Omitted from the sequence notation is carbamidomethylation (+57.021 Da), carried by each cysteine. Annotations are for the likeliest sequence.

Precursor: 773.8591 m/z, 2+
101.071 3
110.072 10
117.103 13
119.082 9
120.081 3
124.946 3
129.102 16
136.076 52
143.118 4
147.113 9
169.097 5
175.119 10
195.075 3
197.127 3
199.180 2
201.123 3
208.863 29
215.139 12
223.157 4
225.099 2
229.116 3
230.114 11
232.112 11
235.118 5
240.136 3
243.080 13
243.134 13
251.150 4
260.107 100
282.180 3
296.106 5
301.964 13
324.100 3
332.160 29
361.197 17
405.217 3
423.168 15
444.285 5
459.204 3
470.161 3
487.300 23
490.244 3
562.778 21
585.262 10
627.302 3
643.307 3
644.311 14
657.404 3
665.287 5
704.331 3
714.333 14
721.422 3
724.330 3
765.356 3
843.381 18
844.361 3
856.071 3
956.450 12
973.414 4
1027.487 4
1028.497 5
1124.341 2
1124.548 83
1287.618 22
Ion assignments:
y1+ 175.119
y2+ 361.197
y3+ 490.244
y4+ 627.302
y5+ 714.333
y6+ 843.381
y7+ 956.450
y8+ 1027.487
y9+ 1124.548
y9++ 562.778
y10+ 1287.618
y10++ 644.311
y11++ 724.330
b2+ 260.107
b3+ 423.168
b6+ 704.331
a2+ 232.112
prec-NH3++ 765.356
internal PA 169.097
internal IE-CO 215.139
internal SH 225.099
internal IE 243.134
internal PAI 282.180
internal CY-CO 296.106
internal CY 324.100
internal YPA 332.160
Imm-H 110.072
Imm-Y 136.076
y8+ 13C 1028.497
Candidate: VCYPAIESHEWR
ID confidence: 99%
Also possible: none in contention
Intensity explained: 68%
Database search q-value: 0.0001
Species: Arabidopsis thaliana
Measured neutral mass: 1545.704 Da
Residues the ladder does not order: none

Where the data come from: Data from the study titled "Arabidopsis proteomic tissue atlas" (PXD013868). The sample is from Arabidopsis thaliana. Sample conditions: strain: Columbia-0; genotype: wild type. Proteolytic enzyme: trypsin. Fragmentation: HCD; instrument: Q Exactive HF.